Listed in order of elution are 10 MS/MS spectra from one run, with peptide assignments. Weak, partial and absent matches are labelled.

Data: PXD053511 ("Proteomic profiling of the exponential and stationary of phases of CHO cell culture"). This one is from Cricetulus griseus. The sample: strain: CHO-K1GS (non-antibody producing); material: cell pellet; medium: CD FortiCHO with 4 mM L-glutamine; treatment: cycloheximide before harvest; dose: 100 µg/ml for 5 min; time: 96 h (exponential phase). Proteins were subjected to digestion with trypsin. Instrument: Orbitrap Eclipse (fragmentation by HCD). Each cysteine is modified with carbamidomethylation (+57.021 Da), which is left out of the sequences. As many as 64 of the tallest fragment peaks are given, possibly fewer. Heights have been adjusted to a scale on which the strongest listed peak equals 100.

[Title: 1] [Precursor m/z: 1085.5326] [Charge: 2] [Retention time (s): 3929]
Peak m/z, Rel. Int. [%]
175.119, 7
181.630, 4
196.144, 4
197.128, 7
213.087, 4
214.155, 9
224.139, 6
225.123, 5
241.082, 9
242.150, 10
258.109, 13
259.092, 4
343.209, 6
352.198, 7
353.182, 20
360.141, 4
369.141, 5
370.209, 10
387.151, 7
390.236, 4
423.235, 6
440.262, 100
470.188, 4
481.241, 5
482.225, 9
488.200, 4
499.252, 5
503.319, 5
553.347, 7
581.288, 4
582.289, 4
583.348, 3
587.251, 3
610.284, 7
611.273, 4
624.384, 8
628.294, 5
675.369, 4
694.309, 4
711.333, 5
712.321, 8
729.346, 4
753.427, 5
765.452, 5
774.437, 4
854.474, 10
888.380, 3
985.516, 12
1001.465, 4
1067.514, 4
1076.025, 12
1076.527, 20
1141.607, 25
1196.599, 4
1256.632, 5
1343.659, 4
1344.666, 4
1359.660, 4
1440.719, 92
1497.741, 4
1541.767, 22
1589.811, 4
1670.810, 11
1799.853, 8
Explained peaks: 175.119: y1; 214.155: a2; 224.139: b2-H2O; 225.123: b2-NH3; 241.082: int(EE-H2O); 242.150: b2; 258.109: int(QE); 259.092: int(EE); 343.209: y3; 352.198: b3-H2O; 353.182: b3-NH3; 360.141: int(EET); 369.141: int(QEE-H2O); 370.209: b3; 387.151: int(QEE); 423.235: y4-NH3; 440.262: y4; 481.241: b4-H2O; 482.225: b4-NH3; 488.200: int(QEET); 499.252: b4; 553.347: y5; 587.251: int(PSDGVM); 610.284: b5-H2O; 611.273: b5-NH3; 624.384: y6; 628.294: b5; 711.333: b6-H2O; 712.321: b6-NH3; 729.346: b6; 753.427: y7; 854.474: y8; 985.516: y9; 1076.025: parent-H2O 2+; 1076.527: parent-H2O 2+ isotope; 1141.607: y11; 1256.632: y12; 1343.659: y13; 1344.666: y13 isotope; 1440.719: y14; 1541.767: y15; 1670.810: y16; 1799.853: y17
Matches:
- QLQEETPSDGVMTEALPPAR picked at isotope +1 (99%)
Backbone bonds with an ion: 16 of 19
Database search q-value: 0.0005

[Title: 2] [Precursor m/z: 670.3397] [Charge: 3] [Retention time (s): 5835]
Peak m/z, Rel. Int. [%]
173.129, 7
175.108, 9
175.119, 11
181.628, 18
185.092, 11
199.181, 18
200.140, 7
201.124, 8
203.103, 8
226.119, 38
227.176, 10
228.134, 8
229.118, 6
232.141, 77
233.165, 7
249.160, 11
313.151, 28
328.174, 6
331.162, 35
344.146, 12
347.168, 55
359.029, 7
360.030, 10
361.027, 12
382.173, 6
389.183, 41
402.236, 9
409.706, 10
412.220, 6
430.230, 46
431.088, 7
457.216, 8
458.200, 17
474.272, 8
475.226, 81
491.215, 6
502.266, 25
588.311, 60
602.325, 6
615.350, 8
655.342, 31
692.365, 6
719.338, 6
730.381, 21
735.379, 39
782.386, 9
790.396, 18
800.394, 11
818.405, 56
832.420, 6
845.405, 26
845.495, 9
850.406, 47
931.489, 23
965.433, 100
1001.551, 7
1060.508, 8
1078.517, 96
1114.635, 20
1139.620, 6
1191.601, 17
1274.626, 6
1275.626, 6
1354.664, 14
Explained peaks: 175.108: a2; 175.119: y1; 185.092: b2-H2O; 199.181: int(IL-CO); 200.140: int(QV-CO); 201.124: int(LD-CO); 203.103: b2; 226.119: int(PQ); 227.176: int(IL); 228.134: int(QV); 229.118: int(LD); 232.141: y2; 313.151: b3-H2O; 331.162: b3; 344.146: int(LDD); 347.168: y3; 389.183: int(PQY); 402.236: a4; 412.220: b4-H2O; 430.230: b4; 457.216: y4-H2O; 458.200: y4-NH3; 475.226: y4; 491.215: int(LDDF); 502.266: int(PQYI); 588.311: y5; 615.350: int(PQYIL); 655.342: b6; 730.381: int(PQYILD); 735.379: y6; 790.396: y13 2+; 800.394: b7-H2O; 818.405: b7; 850.406: y7; 931.489: b8; 965.433: y8; 1060.508: y9-H2O; 1078.517: y9; 1191.601: y10; 1274.626: b11; 1275.626: b11 isotope; 1354.664: y11
Matches:
- TTQVPQYILDDFIQN[+0.9840]GR (99%)
Backbone bonds with an ion: 14 of 16
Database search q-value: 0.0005

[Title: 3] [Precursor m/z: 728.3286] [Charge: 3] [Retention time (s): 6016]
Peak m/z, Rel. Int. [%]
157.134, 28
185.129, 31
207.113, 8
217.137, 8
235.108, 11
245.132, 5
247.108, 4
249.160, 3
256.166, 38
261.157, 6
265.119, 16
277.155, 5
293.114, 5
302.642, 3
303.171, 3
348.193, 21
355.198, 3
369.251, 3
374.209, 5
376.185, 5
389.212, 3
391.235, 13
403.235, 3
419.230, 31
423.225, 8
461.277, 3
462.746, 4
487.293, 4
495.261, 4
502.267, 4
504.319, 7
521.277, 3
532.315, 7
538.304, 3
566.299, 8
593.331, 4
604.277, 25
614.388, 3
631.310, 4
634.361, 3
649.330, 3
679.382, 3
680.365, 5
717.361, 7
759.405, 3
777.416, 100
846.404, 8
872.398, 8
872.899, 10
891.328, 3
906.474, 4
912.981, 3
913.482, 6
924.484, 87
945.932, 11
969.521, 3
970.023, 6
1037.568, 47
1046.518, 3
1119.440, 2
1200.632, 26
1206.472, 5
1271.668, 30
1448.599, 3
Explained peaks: 261.157: y2; 265.119: a2; 293.114: b2; 302.642: y5 2+; 376.185: y3; 604.277: y5; 717.361: y6; 846.404: y7; 872.398: y16 2+; 872.899: y16 2+ isotope; 891.328: b8-H2O; 945.932: y17 2+; 1046.518: y9; 1119.440: b10-H2O; 1206.472: b11-H2O; 1448.599: b13-H2O
Matches:
- EYFGGFGEVESIELPMDNK, carrying a sodium ion in place of a proton (+21.982 Da) at an undetermined site (40%)
- none of these (60%)

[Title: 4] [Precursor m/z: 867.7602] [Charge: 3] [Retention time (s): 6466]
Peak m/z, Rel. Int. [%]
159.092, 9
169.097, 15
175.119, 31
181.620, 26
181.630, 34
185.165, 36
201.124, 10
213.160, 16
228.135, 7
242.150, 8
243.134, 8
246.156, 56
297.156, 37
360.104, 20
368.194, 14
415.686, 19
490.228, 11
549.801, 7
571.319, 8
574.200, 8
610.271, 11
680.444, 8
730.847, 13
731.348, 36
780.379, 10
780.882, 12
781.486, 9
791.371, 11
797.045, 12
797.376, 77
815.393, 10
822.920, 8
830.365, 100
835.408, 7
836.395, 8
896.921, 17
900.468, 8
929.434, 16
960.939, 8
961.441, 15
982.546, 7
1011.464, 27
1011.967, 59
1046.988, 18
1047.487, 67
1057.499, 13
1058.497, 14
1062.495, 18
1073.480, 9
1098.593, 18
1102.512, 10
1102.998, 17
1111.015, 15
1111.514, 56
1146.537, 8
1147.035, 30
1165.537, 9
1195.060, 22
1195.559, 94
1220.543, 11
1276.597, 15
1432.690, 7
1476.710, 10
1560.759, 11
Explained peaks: 175.119: y1; 185.165: a2; 213.160: b2; 246.156: y2; 297.156: int(PAQ); 360.104: int(DED); 368.194: int(PAQA); 415.686: y7 2+; 490.228: y4; 797.045: y21 3+; 815.393: b8-NH3; 830.365: y7; 929.434: y8; 960.939: y16 2+; 961.441: y16 2+ isotope; 1011.464: y17 2+; 1011.967: y17 2+ isotope; 1046.988: y18 2+; 1057.499: y9; 1058.497: y9 isotope; 1111.015: y19 2+; 1146.537: y20 2+; 1195.060: y21 2+
Matches:
- VLPAQATEYAFAFIQVPQDEDAR and a sodium ion in place of a proton (+21.982 Da), position not fixed by the fragments (90%)

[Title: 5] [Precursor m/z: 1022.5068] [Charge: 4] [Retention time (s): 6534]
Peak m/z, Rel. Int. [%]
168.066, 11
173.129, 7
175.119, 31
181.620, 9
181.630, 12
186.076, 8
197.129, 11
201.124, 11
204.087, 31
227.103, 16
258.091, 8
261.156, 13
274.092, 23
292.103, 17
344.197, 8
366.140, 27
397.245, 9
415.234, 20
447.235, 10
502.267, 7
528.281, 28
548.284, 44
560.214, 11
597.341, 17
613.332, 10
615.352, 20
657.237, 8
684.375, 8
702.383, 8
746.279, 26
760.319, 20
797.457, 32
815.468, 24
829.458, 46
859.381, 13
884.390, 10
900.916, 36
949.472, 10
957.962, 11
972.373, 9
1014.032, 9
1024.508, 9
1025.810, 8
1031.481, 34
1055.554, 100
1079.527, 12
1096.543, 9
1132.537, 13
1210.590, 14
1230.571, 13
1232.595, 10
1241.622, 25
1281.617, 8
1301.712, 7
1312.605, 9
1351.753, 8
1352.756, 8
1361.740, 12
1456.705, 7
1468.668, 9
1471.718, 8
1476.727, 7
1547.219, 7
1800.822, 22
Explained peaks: 173.129: a2; 197.129: int(PV); 201.124: b2; 227.103: int(EP); 258.091: int(PC); 261.156: y2; 344.197: int(PVF); 397.245: b4; 415.234: y7 2+; 447.235: y3; 502.267: int(PVFAS); 528.281: y9 2+; 548.284: y4; 560.214: int(PCSSQ); 597.341: b6-H2O; 615.352: b6; 684.375: b7-H2O; 702.383: b7; 797.457: b8-H2O; 815.468: b8; 829.458: y7; 900.916: y16 2+; 1055.554: y9; 1241.622: y11; 1456.705: y13; 1800.822: y16
Matches:
- VTPVFASIPSDMTVEVGTNVQLPCSSQGEPEPAITWNK picked at isotope +1 (90%)
Backbone bonds with an ion: 13 of 37
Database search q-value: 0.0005
Source protein: Peroxidasin (Pxdn, G3HBI1)
Protein positions: 520-557
Species: Cricetulus griseus

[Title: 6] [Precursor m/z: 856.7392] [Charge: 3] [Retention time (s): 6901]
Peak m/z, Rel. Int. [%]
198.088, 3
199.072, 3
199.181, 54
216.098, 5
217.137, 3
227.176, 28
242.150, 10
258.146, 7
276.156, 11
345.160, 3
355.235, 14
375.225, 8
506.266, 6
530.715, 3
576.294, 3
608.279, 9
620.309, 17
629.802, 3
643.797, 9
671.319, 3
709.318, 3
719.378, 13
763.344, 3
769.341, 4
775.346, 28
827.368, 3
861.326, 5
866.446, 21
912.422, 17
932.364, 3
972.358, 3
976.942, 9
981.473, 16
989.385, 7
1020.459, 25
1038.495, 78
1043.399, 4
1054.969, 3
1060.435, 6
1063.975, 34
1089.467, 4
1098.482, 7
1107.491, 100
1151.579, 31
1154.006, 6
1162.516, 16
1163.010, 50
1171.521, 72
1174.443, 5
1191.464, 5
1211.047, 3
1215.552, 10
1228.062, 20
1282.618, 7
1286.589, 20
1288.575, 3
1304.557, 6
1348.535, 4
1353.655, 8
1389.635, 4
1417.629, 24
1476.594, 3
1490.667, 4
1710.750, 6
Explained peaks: 198.088: int(QS-H2O); 199.181: a2; 216.098: int(QS); 227.176: b2; 242.150: int(LQ); 258.146: y2-H2O; 276.156: y2; 345.160: int(VNM); 355.235: b3; 375.225: y3; 506.266: y4; 576.294: y10 2+; 620.309: y5; 719.378: y6; 827.368: y14 2+; 866.446: y7; 912.422: y16 2+; 976.942: y17 2+; 981.473: y8; 1020.459: y18 2+; 1038.495: y9; 1054.969: y19-H2O 2+; 1063.975: y19 2+; 1098.482: y20-H2O 2+; 1107.491: y20 2+; 1151.579: y10; 1162.516: y21-H2O 2+; 1163.010: y21-NH3 2+; 1171.521: y21 2+; 1215.552: b11; 1228.062: y22 2+; 1282.618: y11; 1286.589: b12; 1353.655: y12; 1389.635: a13; 1417.629: b13; 1490.667: y13; 1710.750: y15
Matches:
- ILQSSSEIGYDAMLGDFVNMVEK + a sodium ion in place of a proton (+21.982 Da) (site open) (90%)

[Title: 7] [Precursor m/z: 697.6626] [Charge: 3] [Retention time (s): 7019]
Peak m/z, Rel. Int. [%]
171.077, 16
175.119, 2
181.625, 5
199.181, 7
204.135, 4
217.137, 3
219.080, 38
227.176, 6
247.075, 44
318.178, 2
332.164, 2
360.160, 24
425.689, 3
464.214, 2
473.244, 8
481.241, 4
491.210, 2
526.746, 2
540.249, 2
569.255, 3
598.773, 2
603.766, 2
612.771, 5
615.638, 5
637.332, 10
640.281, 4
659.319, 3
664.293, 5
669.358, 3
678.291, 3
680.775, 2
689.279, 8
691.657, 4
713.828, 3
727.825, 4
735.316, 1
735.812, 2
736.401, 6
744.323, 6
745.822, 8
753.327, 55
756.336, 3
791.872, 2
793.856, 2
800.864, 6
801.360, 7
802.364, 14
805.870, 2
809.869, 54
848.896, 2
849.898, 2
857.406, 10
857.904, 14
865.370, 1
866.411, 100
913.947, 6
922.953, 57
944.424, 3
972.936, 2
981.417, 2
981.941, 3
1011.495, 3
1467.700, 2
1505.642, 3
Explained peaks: 199.181: int(II-CO); 204.135: y2; 219.080: a2; 227.176: int(II); 247.075: b2; 318.178: y3; 332.164: a3; 360.160: b3; 464.214: y4-NH3; 473.244: b4; 481.241: y4; 615.638: y17 3+; 637.332: y6; 659.319: y18 3+; 691.657: parent-H2O 3+; 736.401: y7; 744.323: y14-H2O 2+; 753.327: y14 2+; 800.864: y15-H2O 2+; 801.360: y15-NH3 2+; 809.869: y15 2+; 857.406: y16-H2O 2+; 857.904: y16-NH3 2+; 866.411: y16 2+; 913.947: y17-H2O 2+; 922.953: y17 2+; 981.417: b8; 1011.495: y10; 1505.642: y14
Matches:
- DMIILPEMVGSMVGVYNGK plus a calcium ion in place of two protons (+37.947 Da), site not determined (90%)

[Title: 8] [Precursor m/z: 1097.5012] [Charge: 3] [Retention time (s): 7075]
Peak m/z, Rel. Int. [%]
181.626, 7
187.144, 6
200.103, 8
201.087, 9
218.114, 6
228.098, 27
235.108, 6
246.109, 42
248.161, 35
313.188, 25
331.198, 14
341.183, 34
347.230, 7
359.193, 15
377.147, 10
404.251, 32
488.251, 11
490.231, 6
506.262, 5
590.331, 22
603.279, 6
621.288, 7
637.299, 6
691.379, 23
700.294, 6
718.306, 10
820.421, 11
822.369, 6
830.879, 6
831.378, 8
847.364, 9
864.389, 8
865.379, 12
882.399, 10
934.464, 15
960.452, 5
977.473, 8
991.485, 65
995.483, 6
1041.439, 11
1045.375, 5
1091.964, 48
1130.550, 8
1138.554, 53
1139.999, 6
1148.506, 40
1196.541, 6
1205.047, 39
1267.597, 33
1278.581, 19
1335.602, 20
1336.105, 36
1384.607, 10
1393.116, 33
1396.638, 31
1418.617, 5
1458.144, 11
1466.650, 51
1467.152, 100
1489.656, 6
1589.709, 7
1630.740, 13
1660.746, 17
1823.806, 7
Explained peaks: 201.087: int(EA); 218.114: a3; 228.098: b3-H2O; 235.108: int(AY); 246.109: b3; 248.161: y2; 331.198: a4; 341.183: b4-H2O; 347.230: y3; 359.193: b4; 377.147: int(FDN); 404.251: y4; 488.251: b5-H2O; 490.231: int(IFDN); 506.262: b5; 590.331: y5; 603.279: b6-H2O; 621.288: b6; 691.379: y6; 718.306: b7-NH3; 820.421: y7; 864.389: b8-H2O; 865.379: b8-NH3; 882.399: b8; 934.464: y8; 977.473: b9-H2O; 991.485: y9; 995.483: b9; 1041.439: y18 2+; 1091.964: y19 2+; 1138.554: y10; 1139.999: y20-NH3 2+; 1148.506: y20 2+; 1196.541: y21-NH3 2+; 1205.047: y21 2+; 1267.597: y11; 1278.581: y22 2+; 1335.602: y23 2+; 1336.105: y23 2+ isotope; 1384.607: y24-NH3 2+; 1393.116: y24 2+; 1396.638: y12; 1458.144: y25-NH3 2+; 1466.650: y25 2+; 1467.152: y25 2+ isotope; 1589.709: b14; 1630.740: y14; 1660.746: b15; 1823.806: b16
Matches:
- SGTIFDNFLITNDEAYAEEFGNETWGVTK and a sodium ion in place of a proton (+21.982 Da), position not fixed by the fragments (90%)

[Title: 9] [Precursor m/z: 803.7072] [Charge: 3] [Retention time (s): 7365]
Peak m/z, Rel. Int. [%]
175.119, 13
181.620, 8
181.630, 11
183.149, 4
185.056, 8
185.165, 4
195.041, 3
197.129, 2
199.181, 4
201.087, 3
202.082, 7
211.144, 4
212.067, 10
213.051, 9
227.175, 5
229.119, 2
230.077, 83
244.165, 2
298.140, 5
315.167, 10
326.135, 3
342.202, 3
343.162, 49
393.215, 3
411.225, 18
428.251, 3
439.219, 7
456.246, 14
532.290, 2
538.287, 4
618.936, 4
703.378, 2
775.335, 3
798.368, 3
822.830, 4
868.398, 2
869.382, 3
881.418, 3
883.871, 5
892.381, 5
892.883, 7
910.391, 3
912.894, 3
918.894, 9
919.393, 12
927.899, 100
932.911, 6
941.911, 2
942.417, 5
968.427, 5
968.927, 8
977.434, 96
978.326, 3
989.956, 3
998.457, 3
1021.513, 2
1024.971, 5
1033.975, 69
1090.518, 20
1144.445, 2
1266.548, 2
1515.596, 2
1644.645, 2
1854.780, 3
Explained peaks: 201.087: y2-H2O; 202.082: a2; 212.067: b2-H2O; 213.051: b2-NH3; 230.077: b2; 315.167: a3; 326.135: b3-NH3; 343.162: b3; 428.251: a4; 439.219: b4-NH3; 456.246: b4; 538.287: b5-NH3; 1144.445: y11; 1644.645: y15; 1854.780: y17
Matches:
- DNLIVPILEEEVQNSVSGESEA and a calcium ion in place of two protons (+37.947 Da), position not fixed by the fragments (40%)
- none of these (60%)

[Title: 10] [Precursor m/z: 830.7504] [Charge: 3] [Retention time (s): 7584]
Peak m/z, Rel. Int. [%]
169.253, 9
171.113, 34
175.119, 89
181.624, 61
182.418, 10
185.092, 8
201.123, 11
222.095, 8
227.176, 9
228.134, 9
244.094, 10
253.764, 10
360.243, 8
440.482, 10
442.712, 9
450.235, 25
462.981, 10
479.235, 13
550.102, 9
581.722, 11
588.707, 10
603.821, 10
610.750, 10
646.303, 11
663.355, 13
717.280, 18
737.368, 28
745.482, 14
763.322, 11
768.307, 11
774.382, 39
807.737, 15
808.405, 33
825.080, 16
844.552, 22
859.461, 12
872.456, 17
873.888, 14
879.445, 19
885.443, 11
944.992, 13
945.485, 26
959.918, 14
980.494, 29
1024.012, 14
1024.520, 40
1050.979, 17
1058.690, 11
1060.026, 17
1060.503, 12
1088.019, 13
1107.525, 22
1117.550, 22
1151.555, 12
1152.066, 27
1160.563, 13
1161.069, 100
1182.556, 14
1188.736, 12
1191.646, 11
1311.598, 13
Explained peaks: 171.113: b2; 745.482: y7; 825.080: parent-NH3 3+; 844.552: y8; 944.992: y18 2+; 980.494: y19 2+; 1024.012: y20 2+; 1058.690: y10; 1151.555: y23-H2O 2+; 1152.066: y23-NH3 2+; 1160.563: y23 2+
Matches:
- AVSDASAGDYGSAIETLVTAISLIK with a calcium ion in place of two protons (+37.947 Da) (unlocalised) (40%)
- none of these (60%)